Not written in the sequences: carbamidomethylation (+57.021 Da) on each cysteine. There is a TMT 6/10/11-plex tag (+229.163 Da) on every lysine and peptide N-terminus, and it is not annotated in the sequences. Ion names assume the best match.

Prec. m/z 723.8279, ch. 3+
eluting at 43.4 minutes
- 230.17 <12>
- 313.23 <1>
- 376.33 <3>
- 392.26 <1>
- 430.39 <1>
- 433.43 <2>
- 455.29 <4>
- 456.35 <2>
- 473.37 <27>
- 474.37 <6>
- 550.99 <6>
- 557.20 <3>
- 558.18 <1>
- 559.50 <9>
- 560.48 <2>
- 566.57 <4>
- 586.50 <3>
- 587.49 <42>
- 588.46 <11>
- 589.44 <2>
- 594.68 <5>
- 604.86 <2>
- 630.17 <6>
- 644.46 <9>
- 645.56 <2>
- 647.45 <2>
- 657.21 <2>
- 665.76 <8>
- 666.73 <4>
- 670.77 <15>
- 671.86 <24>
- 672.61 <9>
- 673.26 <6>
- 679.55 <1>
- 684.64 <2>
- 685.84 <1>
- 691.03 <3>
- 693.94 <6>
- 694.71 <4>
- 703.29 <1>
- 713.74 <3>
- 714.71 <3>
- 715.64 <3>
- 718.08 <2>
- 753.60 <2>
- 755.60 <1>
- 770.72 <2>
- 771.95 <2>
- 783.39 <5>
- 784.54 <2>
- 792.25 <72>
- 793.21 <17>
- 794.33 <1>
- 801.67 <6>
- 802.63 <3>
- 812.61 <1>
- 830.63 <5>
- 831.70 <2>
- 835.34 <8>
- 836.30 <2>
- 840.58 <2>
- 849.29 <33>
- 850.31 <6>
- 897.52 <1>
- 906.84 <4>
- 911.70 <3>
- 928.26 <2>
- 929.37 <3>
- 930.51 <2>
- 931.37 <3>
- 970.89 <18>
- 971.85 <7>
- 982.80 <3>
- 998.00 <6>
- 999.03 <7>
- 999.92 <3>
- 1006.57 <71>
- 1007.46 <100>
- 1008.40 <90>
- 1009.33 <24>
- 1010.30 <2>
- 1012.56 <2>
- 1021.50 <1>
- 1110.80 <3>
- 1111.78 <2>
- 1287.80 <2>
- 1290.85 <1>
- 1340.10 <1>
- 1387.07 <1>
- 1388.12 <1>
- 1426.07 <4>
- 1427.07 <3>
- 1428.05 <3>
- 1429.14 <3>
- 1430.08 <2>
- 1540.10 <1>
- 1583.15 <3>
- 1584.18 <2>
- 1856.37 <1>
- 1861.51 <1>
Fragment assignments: y1 +K (376.33) | y2 +P (473.37) | y3 +K (830.63) | y5(2+) +AK (630.17) | y6(2+) +A (665.76) | y7(2+) +G (693.94) | y9 +PV (1583.15) | y9(2+) (792.25) | b1 +K (587.49) | b4 +PVG (840.58) | b5 +A (911.70) | b6 +A (982.80) | b7(2+) +K (670.77) | b8(2+) +K (849.29) | y2-18 (455.29) | a1 (559.50) | y2 isotope (474.37) | b1 isotope (588.46) | y3 isotope (831.70) | y9 isotope (1584.18)
Peptide: KPVGAAKKPK
How sure: 99%
Modified residues: only the fixed ones; Monoisotopic mass: 2168.4747 Da; Error: -5.9 ppm; Bond coverage: 8 of 9; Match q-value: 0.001; Protein: Histone H1.2 (H1-2, P16403); Location: 130-139; Protein's organism: Homo sapiens

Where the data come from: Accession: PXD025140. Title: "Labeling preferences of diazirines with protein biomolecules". The sample was prepared from Homo sapiens. Experimental condition: strain: SK-N-SH; material: cells; extract: streptavidin enrichment of probe-labelled proteins, tryptic peptides; fraction: fraction 4. Peptides were produced with trypsin as the protease. Mass spectrometer Orbitrap Fusion, fragmentation CID. Fragment m/z values are accurate only to about 0.5.